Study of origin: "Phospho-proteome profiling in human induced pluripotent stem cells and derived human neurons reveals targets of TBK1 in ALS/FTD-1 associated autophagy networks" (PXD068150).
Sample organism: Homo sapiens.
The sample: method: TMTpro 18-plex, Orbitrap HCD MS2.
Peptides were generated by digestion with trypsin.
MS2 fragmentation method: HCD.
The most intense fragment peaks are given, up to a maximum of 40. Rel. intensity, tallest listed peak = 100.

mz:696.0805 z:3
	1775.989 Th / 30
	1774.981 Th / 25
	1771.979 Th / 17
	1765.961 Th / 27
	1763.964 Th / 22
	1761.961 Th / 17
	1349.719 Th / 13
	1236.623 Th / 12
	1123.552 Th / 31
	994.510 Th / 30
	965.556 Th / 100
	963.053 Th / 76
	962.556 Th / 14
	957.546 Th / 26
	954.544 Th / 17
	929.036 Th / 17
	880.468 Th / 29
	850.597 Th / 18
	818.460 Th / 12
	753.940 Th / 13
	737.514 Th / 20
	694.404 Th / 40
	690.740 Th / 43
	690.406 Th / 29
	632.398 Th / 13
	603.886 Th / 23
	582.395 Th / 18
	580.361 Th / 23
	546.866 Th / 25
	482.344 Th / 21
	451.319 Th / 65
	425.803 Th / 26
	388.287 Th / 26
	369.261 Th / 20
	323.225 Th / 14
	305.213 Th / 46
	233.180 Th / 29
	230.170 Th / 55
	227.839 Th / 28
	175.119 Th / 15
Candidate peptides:
* [+304.2071]-K[+304.2071]IIENGENEK[+304.2071] | firm, 99%
PTMs: a TMTpro tag on the N-terminus, a TMTpro tag on K1 and a TMTpro tag on K10
Chemical formula: C73[13C]21H159N17[15N]6O28
Monoisotopic mass: 2085.2252 Da
Precursor mass error: -2.6 ppm
Intensity explained: 48%
Cleavages seen: 9 of 9
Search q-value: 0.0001
Organism: Homo sapiens
Observed mass: 2085.220 Da
Order not shown by the fragments: none
What each peak is: 305.213 -> whole tag; 369.261 -> b1^2; 425.803 -> b2^2; 451.319 -> y1; 482.344 -> b3^2; 546.866 -> b4^2; 580.361 -> y2; 603.886 -> b5^2; 632.398 -> b6^2; 690.406 -> precursor-NH3^3; 690.740 -> precursor-NH3^3 M+1; 694.404 -> y3; 737.514 -> b1; 753.940 -> b8^2; 818.460 -> b9^2; 850.597 -> b2; 880.468 -> y5; 994.510 -> y6; 1123.552 -> y7; 1349.719 -> y9